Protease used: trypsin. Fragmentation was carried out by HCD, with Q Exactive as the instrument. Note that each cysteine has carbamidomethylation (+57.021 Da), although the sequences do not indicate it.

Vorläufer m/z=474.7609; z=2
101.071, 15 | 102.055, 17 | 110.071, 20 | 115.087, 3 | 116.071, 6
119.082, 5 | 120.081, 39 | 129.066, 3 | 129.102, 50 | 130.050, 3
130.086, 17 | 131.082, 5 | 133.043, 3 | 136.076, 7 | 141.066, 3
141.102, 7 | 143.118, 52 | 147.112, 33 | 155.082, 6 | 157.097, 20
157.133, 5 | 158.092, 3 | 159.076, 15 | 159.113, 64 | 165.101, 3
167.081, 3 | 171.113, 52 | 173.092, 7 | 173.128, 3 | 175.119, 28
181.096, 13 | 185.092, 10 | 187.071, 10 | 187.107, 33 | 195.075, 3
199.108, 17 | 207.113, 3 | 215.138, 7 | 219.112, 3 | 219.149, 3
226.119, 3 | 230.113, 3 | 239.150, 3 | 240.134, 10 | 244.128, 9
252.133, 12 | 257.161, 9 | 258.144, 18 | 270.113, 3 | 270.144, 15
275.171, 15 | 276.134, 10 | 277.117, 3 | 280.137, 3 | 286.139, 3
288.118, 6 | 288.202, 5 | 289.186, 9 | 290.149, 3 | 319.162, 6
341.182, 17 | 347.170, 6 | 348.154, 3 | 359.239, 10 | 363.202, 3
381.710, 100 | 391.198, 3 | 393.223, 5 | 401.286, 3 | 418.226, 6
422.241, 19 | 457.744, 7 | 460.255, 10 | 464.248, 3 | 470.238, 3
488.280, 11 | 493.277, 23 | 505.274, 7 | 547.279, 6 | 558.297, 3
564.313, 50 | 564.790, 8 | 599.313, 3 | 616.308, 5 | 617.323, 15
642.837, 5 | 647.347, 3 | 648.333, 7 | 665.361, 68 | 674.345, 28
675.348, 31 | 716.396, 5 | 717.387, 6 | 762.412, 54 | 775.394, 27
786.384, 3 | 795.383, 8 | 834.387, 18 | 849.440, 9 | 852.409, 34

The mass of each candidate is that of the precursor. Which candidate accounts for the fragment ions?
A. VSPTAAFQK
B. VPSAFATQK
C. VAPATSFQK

Answer: A
Looking at matched b and y ions, we get 11 for A, 5 for B and 7 for C.

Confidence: confident, 99%
Labelled peaks: 147.112 y1, 275.171 y2, 422.241 y3, 493.277 y4, 564.313 y5, 665.361 y6, 762.412 y7, 381.710 y7++, 849.440 y8, 187.107 b2, 674.345 b7, 129.102 y1-H2O, 130.086 y1-NH3, 257.161 y2-H2O, 258.144 y2-NH3, 647.347 y6-H2O, 648.333 y6-NH3, 159.113 a2, 155.082 internal-TA-H2O, 157.097 internal-SP-CO, 167.081 internal-SP-H2O, 173.092 internal-TA, 181.096 internal-PT-H2O, 185.092 internal-SP, 199.108 internal-PT, 219.112 internal-AF, 226.119 internal-TAA-H2O, 244.128 internal-TAA, 252.133 internal-PTA-H2O, 270.144 internal-PTA, 276.134 internal-FQ, 286.139 internal-SPT, 290.149 internal-AAF, 341.182 internal-PTAA, 347.170 internal-AFQ, 391.198 internal-TAAF, 616.308 internal-PTAAFQ, 101.071 imm(Q), 120.081 imm(F)
Probably co-isolated: GLTGEEAIR/2 at m/z 473.25, with 171.113 b2, 175.119 y1, 288.202 y2, 359.239 y3, 488.280 y4, 617.323 y5, 775.394 y7